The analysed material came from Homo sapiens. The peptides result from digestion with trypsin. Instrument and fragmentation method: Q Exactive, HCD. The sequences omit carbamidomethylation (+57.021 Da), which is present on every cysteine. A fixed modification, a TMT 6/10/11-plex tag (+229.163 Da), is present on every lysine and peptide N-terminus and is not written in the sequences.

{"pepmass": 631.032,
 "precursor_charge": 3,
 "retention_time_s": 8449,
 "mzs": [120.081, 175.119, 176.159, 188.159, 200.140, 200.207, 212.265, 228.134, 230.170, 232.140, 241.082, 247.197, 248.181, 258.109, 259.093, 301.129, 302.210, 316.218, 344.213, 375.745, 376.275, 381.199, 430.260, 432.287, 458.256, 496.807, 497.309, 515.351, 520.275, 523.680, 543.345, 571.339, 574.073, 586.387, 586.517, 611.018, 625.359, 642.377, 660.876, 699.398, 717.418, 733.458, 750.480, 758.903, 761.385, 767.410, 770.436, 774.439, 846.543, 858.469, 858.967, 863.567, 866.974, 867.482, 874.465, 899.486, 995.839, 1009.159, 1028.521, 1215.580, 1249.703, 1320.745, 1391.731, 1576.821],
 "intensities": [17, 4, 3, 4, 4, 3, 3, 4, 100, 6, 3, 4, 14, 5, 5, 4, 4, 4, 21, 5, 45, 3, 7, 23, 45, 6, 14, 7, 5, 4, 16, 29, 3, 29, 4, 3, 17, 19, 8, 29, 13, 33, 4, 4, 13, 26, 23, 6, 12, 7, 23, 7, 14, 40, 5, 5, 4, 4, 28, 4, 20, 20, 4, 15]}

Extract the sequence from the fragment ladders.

The precursor at m/z 631.032 with charge 3+ has a neutral mass of 1890.074 Da.

Starting from water plus a proton (19.018), the y series reads from the C-terminus:
y1 376.275: +357.257 = K(+229.16)
y? 750.480: +374.205 = an unresolved gap
y? 863.567: +113.087 = L/I
y? 1249.703: +386.136 = an unresolved gap
y? 1320.745: +71.042 = A
Delta mass, final y ion to intact peptide (MH+): 570.34 = an unresolved gap

With a proton (1.007) as the starting point, the b ladder from the N-terminus reads:
b1 344.213: +343.206 = N with the terminal +229.16
b2 458.256: +114.043 = N
b3 571.339: +113.083 = L/I
b4 642.377: +71.038 = A
b5 699.398: +57.021 = G
b6 770.436: +71.038 = A
b7 899.486: +129.050 = E
b8 1028.521: +129.035 = E

Partial sequence: NNLAGAEEL[374.205 Da]K. L is written for L/I.

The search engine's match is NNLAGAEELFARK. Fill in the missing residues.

FAR weighs 374.207, for the gap of 374.205.
Its calculated mass is 1890.073 Da, and the precursor gives 1890.074.

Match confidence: 0.99
Annotation:
120.081  imm(F)
200.140  internal-NL-CO
228.134  internal-NL
230.170  tag ion
241.082  internal-EE-H2O
258.109  internal-GAE
259.093  internal-EE
302.210  y3++
316.218  a1+
344.213  b1+
375.745  y4++
376.275  y1+
430.260  a2+
432.287  y5++
458.256  b2+
496.807  y6++
515.351  y2-NH3+
543.345  a3+
571.339  b3+
586.387  y3-NH3+
625.359  y9++
642.377  b4+
660.876  y10++
699.398  b5+
717.418  y11++
733.458  y4-NH3+
750.480  y4+
770.436  b6+
774.439  y12++
846.543  y5-NH3+
863.567  y5+
899.486  b7+
1028.521  b8+
1249.703  y9+
1320.745  y10+